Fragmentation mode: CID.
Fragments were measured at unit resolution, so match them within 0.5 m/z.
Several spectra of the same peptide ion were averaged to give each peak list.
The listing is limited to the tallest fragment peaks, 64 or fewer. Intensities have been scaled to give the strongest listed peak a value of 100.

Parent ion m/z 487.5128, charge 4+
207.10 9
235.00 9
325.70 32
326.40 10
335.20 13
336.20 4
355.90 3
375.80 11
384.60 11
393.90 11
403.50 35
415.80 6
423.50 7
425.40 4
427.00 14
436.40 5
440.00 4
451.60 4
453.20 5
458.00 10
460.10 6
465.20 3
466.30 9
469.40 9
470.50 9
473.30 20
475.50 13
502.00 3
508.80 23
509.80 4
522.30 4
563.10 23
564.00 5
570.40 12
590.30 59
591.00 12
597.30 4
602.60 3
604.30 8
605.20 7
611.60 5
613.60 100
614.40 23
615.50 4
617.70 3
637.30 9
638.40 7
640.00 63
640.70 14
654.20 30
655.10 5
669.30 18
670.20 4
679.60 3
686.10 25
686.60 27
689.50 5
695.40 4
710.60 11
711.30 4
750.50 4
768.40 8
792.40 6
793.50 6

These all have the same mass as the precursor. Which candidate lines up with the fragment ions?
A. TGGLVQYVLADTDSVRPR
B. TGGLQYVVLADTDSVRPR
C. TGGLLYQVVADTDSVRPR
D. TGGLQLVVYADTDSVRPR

Candidate D. Series b and y, matched ions: 6 for A, 6 for B, 7 for C and 14 for D.

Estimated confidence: very high, 99%
Fragment annotation:
  466.30 b9++
  473.30 y8++
  508.80 y9++
  570.40 b6
  590.30 y10++
  640.00 y11++
  669.30 b7
  670.20 b7 isotope
  689.50 y12++
  750.50 b8-H2O
  768.40 b8